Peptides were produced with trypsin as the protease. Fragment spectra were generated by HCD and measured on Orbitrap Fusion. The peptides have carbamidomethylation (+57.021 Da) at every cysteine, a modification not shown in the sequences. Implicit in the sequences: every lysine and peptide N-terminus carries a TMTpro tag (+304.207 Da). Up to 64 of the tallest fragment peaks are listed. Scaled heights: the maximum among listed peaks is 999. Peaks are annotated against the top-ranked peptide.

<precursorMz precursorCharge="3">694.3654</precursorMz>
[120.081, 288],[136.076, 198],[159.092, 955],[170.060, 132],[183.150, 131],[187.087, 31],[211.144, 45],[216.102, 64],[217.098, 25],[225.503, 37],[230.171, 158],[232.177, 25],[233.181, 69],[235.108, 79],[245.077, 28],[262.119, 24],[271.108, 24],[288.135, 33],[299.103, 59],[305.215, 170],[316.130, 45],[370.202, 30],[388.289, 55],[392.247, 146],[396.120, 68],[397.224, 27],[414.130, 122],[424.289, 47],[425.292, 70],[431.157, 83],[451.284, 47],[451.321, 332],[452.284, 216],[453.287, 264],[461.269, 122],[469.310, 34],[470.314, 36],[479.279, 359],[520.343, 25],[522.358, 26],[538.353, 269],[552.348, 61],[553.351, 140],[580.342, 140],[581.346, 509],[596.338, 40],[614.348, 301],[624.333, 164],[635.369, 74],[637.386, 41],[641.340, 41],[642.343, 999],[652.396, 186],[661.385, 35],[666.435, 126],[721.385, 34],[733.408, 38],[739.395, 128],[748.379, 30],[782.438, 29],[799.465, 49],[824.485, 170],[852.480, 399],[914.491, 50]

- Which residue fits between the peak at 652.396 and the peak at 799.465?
  Gap 147.069: phenylalanine (F), residue mass 147.068.

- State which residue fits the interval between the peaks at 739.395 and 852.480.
  Observed difference: 113.085. Matching residue: leucine or isoleucine (L/I). Residue mass: 113.084.

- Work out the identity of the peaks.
  451.32: y1+ +K
538.35: y2+ +S
652.40: y3+ +N
799.47: y4+ +F
914.49: y5+ +D
392.25: b1+ +S
479.28: b2+ +S
642.34: b3+ +Y
739.40: b4+ +P
852.48: b5+ +I
520.34: y2-H2O+
635.37: y3-NH3+
782.44: y4-NH3+
461.27: b2-H2O+
624.33: b3-H2O+
721.39: b4-H2O+
451.28: a2+
614.35: a3+
824.49: a5+
183.15: PI-CO internal
211.14: PI internal
245.08: ED internal
262.12: FN internal
288.14: WE-CO internal
316.13: WE internal
397.22: PIW internal
431.16: WED internal
120.08: imm F
136.08: imm Y
159.09: imm W
305.22: whole tag

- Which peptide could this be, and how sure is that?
  SSYPIWEDFNSK
Estimated confidence: firm
Close rivals: none

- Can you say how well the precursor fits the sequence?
  By calculation the m/z is 694.3660, which means an error of -0.9 ppm.

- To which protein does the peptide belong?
  MTSS I-BAR domain containing 2 (Mtss2, D4A3S6), residues 24 to 35.